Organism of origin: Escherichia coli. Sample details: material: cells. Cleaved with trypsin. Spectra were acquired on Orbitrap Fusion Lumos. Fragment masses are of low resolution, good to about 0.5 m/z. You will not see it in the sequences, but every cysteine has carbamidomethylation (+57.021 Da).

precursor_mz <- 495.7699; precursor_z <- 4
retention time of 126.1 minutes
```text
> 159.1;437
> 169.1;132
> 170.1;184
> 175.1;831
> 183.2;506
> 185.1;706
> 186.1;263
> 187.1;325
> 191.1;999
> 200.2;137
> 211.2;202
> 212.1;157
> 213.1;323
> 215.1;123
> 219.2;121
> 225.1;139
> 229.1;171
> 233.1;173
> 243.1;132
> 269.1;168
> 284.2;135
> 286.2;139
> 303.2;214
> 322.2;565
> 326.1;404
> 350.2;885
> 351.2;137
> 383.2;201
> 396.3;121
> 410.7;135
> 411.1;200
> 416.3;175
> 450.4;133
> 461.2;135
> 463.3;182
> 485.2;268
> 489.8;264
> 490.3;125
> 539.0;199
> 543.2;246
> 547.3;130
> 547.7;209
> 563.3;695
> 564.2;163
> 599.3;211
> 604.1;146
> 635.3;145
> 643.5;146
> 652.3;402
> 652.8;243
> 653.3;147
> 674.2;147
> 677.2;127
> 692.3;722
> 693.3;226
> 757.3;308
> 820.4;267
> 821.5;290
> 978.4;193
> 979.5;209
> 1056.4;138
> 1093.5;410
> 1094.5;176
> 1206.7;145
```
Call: YWLVDPLDGTKEFIKR 99%
Modified residues: none
Molecular formula: C94H142N22O25
Calculated monoisotopic mass: 1979.0516 Da
Precursor mass error: -0.6 ppm
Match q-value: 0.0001
Organism: Escherichia coli
Measured neutral mass: 1979.050 Da
Annotation: 159.1: Imm-W | 175.1: y1 | 303.2: y2 | 322.2: a2 | 350.2: b2 | 351.2: b2 iso1 | 410.7: y6^2 | 416.3: y3 | 461.2: y7^2 | 463.3: b3 | 489.8: y8^2 | 547.7: y9^2 | 563.3: y4 | 564.2: y4 iso1 | 604.1: y10^2 | 643.5: y11-H2O^2 | 652.3: y11^2 | 677.2: b5 | 692.3: y5 | 693.3: y5 iso1 | 820.4: y6 | 978.4: y8 | 1093.5: y9 | 1094.5: y9 iso1 | 1206.7: y10